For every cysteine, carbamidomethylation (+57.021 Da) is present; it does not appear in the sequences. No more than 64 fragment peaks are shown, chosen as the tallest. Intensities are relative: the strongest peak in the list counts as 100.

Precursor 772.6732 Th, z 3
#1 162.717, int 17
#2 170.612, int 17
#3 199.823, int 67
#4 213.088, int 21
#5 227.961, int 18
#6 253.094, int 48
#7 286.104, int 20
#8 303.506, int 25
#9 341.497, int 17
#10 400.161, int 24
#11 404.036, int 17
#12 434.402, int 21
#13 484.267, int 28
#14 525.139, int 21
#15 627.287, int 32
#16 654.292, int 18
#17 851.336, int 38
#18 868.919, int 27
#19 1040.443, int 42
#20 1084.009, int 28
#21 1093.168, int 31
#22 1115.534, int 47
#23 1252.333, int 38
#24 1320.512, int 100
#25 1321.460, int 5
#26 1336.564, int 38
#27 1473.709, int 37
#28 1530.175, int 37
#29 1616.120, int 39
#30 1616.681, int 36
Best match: AGVFHDPSGKPDEQTDDGDSNK
Estimated confidence: tentative
Not ruled out: none
Neutral mass: 2314.998 Da
Interpreted peaks: 627.287 -> b6 | 851.336 -> y8 | 1320.512 -> y12

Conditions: Species sampled: Schistosoma mansoni. The sample: material: esophageal fragment; time: adult, 45 days after mouse infection. Digestion enzyme: trypsin.